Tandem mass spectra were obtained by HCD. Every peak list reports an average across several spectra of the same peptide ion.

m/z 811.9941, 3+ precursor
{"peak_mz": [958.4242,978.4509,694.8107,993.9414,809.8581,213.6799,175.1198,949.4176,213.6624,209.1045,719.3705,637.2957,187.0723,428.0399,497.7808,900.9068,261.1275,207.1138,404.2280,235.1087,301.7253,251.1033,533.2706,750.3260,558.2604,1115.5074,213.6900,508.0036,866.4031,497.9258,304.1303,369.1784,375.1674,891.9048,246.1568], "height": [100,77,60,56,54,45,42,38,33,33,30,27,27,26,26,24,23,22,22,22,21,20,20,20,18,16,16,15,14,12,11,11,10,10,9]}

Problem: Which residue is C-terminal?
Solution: It is arginine (R).

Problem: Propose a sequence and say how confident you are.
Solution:
- ADYADS[Phospho]LTEN[Deamidated]GTHGSDSVESAAR (fairly high)

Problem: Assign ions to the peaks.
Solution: y1 = 175.1198, b2 = 187.0723, int YA-CO = 207.1138, int YA = 235.1087, y2 = 246.1568, y4 = 404.2280, y5 = 533.2706, y11 2+ = 558.2604, y13 2+ = 637.2957, y14 2+ = 694.8107, y7 = 719.3705, y15-H2O 2+ = 750.3260, y16 2+ = 809.8581, y17 2+ = 866.4031, y18-H3PO4 2+ = 900.9068, y19-H3PO4 2+ = 958.4242, y10 = 978.4509, y20-H3PO4 2+ = 993.9414, y11 = 1115.5074

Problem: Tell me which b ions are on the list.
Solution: b2.

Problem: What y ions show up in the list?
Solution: y1, y2, y4, y5, y7, y10, y11, y13, y14, y16 and y17.